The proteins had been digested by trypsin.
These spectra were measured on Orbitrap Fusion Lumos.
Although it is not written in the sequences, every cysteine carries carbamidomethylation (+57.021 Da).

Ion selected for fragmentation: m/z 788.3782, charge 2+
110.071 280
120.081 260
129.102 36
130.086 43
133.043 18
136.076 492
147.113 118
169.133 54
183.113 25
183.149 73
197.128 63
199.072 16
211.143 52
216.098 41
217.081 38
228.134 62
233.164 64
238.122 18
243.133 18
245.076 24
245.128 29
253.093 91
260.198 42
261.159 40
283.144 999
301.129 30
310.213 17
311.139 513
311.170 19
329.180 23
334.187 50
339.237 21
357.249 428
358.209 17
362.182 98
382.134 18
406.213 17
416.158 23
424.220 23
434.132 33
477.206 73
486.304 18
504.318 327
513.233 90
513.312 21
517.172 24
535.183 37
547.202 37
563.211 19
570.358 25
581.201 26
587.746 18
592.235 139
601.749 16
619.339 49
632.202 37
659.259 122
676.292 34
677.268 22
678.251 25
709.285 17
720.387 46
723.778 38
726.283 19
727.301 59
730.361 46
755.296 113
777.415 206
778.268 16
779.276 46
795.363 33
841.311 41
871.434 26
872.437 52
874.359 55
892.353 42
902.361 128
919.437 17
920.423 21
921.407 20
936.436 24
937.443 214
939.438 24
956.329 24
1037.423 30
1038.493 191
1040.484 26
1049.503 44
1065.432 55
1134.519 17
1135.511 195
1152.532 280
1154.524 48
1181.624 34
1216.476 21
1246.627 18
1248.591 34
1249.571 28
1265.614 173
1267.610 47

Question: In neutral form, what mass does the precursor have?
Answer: M = (m/z − 1.00728) × 2 = 1574.742 Da.

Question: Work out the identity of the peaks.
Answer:
| m/z | ion |
|---|---|
| 120.081 | Imm-F |
| 129.102 | y1-H2O |
| 130.086 | y1-NH3 |
| 133.043 | Imm-C(cam) |
| 136.076 | Imm-Y |
| 147.113 | y1 |
| 183.149 | internal PI-CO |
| 199.072 | internal TD-H2O |
| 211.143 | internal PI |
| 216.098 | internal NT |
| 217.081 | internal TD |
| 228.134 | internal LN |
| 233.164 | internal FL-CO |
| 245.128 | internal FP |
| 260.198 | y2 |
| 261.159 | internal FL |
| 283.144 | a2 |
| 311.139 | b2 |
| 311.170 | internal LNT-H2O |
| 329.180 | internal LNT |
| 339.237 | y3-H2O |
| 357.249 | y3 |
| 358.209 | internal FPI |
| 406.213 | b3-H2O |
| 424.220 | b3 |
| 434.132 | internal CGTD |
| 486.304 | y4-H2O |
| 504.318 | y4 |
| 619.339 | y5 |
| 720.387 | y6 |
| 777.415 | y7 |
| 919.437 | y8-H2O |
| 920.423 | y8-NH3 |
| 937.443 | y8 |
| 1038.493 | y9 |
| 1134.519 | y10-H2O |
| 1135.511 | y10-NH3 |
| 1152.532 | y10 |
| 1248.591 | y11-NH3 |
| 1265.614 | y11 |

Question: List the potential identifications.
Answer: YFLNTCGTDFPIK
How sure: confident, 99%
Also possible: none found